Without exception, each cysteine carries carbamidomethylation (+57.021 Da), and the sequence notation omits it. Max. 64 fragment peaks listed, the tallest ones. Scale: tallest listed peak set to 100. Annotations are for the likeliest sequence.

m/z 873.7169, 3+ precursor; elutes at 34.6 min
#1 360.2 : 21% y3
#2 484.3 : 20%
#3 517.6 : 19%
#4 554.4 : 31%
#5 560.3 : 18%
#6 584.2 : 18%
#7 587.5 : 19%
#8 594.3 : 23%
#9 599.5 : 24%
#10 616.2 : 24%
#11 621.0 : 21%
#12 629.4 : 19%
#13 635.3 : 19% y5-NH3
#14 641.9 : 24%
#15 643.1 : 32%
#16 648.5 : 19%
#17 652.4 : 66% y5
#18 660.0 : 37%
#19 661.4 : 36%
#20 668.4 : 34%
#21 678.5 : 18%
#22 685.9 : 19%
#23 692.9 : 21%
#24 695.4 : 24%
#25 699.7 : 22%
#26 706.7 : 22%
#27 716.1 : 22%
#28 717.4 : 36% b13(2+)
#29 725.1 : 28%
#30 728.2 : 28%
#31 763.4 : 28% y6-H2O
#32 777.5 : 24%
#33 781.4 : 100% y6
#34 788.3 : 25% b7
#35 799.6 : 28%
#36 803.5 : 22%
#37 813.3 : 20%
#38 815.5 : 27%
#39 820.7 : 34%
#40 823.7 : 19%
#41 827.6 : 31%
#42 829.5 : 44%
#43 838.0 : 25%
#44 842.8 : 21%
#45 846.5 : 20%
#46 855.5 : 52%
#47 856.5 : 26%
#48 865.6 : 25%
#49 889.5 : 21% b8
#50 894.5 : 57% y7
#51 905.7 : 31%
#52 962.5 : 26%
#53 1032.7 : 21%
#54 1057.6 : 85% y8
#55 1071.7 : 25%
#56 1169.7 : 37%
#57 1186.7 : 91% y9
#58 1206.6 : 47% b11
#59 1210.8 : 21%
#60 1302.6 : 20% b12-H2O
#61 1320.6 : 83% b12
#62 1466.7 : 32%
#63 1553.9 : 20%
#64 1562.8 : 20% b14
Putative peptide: IPEGEDFTSDDNIEYLEYEGQR
How sure: probable, 90%
Formula: C113H163N27O45
Monoisotopic mass: 2618.1296 Da
Mass error: -0.3 ppm
Share of listed intensity explained: 36%
Bonds covered: 10 of 21
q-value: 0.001
Neutral mass: 2618.129 Da

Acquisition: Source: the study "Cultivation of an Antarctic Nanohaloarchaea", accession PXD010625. The study cultivates the Antarctic nanohaloarchaeon Candidatus Nanohaloarchaeum antarcticus and shows it depends on the haloarchaeal host Halorubrum lacusprofundi. Proteomics of an enrichment co-culture rich in the nanohaloarchaeon assessed its metabolic pathways and the very large SPEARE protein. Protein from one culture was separated by gel electrophoresis into molecular-weight slices, and each slice was analysed. Sample details: run type: fraction series; organism: Candidatus Nanohaloarchaeum antarcticus with Halorubrum lacusprofundi (enrichment co-culture); material: cells (whole cell protein extract); extract: SDS-PAGE gel slice, in-gel trypsin digest; fraction: gel slice 175-315 kDa. Enzymatic digestion was performed using trypsin. Instrument for these spectra: Orbitrap Fusion Lumos. Fragment tolerance: 0.5 m/z.